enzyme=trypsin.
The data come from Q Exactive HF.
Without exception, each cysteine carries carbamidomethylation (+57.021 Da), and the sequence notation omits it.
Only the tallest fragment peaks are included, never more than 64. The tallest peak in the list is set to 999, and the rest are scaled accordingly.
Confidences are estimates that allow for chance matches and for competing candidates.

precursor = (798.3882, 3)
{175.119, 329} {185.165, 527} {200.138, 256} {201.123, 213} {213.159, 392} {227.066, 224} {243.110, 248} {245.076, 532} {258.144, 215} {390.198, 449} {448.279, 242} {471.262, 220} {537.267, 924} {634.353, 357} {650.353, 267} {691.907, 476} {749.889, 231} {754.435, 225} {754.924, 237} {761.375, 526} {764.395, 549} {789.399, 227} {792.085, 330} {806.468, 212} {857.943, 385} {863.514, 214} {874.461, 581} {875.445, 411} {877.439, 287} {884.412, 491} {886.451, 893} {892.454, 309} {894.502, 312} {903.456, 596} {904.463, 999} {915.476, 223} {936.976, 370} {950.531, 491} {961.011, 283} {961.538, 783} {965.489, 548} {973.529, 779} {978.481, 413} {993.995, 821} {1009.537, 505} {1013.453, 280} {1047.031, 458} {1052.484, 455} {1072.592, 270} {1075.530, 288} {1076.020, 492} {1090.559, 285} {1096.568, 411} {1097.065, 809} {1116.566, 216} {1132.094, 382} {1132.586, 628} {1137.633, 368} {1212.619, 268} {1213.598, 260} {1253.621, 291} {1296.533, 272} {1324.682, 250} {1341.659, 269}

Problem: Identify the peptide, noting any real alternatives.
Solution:
  KPPIEQLGSFDECQNIFNEK, 99%

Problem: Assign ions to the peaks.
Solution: 537.267 (y4), 764.395 (y6), 950.531 (b9), 1052.484 (y8), 390.198 (y3), 892.454 (y7), 1341.659 (b12), 1212.619 (b11), 650.353 (y5), 258.144 (y2-18), 806.468 (b7)